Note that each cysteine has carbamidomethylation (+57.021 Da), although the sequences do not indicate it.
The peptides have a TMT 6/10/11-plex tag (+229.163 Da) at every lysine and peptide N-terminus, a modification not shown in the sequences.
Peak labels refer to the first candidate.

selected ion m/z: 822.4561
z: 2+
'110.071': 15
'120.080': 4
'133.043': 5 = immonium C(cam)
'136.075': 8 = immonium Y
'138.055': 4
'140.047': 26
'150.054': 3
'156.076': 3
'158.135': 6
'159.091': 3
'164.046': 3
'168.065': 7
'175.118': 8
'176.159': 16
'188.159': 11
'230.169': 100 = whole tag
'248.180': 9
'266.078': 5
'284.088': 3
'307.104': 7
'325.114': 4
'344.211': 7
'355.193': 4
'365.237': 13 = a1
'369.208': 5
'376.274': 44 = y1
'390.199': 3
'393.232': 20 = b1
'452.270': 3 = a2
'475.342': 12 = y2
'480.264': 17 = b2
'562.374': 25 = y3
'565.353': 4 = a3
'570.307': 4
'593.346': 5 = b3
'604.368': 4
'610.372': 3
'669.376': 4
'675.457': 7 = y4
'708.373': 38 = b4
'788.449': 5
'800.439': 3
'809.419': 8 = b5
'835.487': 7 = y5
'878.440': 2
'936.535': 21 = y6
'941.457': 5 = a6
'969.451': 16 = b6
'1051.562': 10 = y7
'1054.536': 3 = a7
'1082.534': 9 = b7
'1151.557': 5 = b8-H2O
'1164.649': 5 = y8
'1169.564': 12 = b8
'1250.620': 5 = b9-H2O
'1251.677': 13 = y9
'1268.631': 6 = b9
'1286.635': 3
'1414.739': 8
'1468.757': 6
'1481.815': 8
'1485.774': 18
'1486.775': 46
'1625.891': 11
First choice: YSLDTCISVK
Estimated confidence: very high
Modifications: only the fixed ones
Precursor error: -1.8 ppm
Intensity explained: 61%
Cleavages seen: 9 of 9
Organism: Nematostella vectensis
Measured neutral mass: 1642.898 Da
Order not shown by the fragments: none

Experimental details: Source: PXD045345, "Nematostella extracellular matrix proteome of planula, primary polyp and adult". This one is from Nematostella vectensis. Recorded for this sample: material: decellularized mesoglea (extracellular matrix). The proteins had been digested by trypsin. The instrument used was Q Exactive.